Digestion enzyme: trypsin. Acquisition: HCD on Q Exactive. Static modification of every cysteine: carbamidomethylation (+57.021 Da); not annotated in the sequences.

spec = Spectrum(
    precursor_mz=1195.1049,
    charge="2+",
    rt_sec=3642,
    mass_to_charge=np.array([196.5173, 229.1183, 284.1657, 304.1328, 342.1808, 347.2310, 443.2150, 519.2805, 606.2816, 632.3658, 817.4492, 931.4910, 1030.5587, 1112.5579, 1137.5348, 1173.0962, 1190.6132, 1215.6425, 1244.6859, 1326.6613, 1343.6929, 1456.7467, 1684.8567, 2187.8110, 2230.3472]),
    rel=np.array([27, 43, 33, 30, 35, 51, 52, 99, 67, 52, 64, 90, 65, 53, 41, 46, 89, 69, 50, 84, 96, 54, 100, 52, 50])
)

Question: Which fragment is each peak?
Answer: 347.2310 (y3) | 519.2805 (y5) | 632.3658 (y6) | 817.4492 (y8) | 931.4910 (y9) | 1030.5587 (y10) | 1215.6425 (y12) | 1343.6929 (y13) | 1684.8567 (y16) | 229.1183 (b2) | 443.2150 (b4) | 606.2816 (b5) | 1326.6613 (y13-NH3) | 342.1808 (NNI internal)

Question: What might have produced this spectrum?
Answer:
1) DLVDYVNNIQNAVNGQIGN(deam)SLK (prob. 0.98)

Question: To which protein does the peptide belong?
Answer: Pyruvate:ferredoxin oxidoreductase (nifJ, B0MBA7, Anaerostipes caccae), residues 635 to 656.

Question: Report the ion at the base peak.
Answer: Ion: y16. m/z: 1684.8567. Corresponds to the last 16 residues (NNIQNAVNGQIGNSLK), charge 1+.